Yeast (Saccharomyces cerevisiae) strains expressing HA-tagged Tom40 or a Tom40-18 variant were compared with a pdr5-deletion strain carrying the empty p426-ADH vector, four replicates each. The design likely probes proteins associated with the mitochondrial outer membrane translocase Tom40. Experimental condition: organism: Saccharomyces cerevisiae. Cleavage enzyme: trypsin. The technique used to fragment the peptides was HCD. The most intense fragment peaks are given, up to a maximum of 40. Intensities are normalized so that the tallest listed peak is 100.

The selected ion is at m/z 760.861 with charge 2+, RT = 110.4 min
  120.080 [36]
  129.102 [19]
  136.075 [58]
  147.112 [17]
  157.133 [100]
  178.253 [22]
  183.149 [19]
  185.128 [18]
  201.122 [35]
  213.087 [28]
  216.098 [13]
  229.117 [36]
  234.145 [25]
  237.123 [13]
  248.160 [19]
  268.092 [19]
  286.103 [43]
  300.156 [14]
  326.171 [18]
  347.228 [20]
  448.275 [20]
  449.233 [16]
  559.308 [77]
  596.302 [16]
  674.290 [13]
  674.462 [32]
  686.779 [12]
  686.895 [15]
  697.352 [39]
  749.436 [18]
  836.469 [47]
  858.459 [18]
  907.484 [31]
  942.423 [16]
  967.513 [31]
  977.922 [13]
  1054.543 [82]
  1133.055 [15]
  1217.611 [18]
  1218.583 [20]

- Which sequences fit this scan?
  DSTYSMSSTLSLTK [0.99]

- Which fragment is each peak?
  147.11 y1 | 248.16 y2 | 448.28 y4 | 749.44 y7 | 836.47 y8 | 967.51 y9 | 1054.54 y10 | 1217.61 y11 | 129.10 y1-H2O | 286.10 b3-H2O | 136.08 imm. Y

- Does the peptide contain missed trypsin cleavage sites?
  Zero missed sites.

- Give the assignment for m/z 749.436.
  Identity of m/z 749.436: y7 - the last 7 residues (STLSLTK), charge 1+.